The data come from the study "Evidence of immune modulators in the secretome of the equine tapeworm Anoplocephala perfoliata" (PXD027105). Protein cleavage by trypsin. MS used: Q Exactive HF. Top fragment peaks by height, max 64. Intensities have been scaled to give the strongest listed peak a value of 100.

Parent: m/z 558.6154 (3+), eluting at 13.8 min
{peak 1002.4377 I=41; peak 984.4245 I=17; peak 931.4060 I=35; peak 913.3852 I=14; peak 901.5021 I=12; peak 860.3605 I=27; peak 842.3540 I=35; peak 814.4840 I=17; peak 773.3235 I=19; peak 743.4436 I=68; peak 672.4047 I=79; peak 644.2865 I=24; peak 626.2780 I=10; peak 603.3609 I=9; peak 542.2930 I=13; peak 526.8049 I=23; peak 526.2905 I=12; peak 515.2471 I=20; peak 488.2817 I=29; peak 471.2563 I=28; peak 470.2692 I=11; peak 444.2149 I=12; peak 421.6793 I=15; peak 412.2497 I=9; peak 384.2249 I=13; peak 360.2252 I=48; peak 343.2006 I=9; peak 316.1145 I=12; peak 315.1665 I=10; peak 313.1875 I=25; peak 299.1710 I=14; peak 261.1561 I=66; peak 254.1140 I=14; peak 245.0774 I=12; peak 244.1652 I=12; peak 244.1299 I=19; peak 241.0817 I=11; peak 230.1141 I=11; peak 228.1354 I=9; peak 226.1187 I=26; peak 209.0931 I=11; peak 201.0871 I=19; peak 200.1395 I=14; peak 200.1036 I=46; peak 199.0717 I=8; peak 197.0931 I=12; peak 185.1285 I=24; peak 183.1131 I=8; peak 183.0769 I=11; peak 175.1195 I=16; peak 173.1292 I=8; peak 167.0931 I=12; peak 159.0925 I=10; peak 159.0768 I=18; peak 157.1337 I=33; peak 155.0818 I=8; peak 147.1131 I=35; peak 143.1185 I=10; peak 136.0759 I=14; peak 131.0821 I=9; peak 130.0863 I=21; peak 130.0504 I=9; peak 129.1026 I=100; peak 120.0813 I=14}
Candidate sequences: {"AKDEAEESAAIAQVNK": "70%", "AKDEAEESAALAQVNK": "25%"}
The I/L forms fit the peaks equally well.
Neutral mass: 1672.824 Da
Assignments for the first candidate:
147.11,y1+
261.16,y2+
131.08,y2++
360.23,y3+
488.28,y4+
672.40,y6+
743.44,y7+
814.48,y8+
901.50,y9+
200.14,b2+
315.17,b3+
444.21,b4+
515.25,b5+
644.29,b6+
773.32,b7+
860.36,b8+
931.41,b9+
1002.44,b10+
129.10,y1-H2O+
130.09,y1-NH3+
244.13,y2-NH3+
343.20,y3-NH3+
470.27,y4-H2O+
471.26,y4-NH3+
542.29,y5-NH3+
183.11,b2-NH3+
626.28,b6-H2O+
842.35,b8-H2O+
421.68,b8-H2O++
913.39,b9-H2O+
984.42,b10-H2O+
157.13,int AI-CO
159.08,int SA
183.08,int EA-H2O
185.13,int AI
200.10,int AQ
201.09,int EA
228.14,int QV
230.11,int SAA
245.08,int DE
299.17,int AQV
313.19,int IAQ
316.11,int DEA
384.22,int AIAQ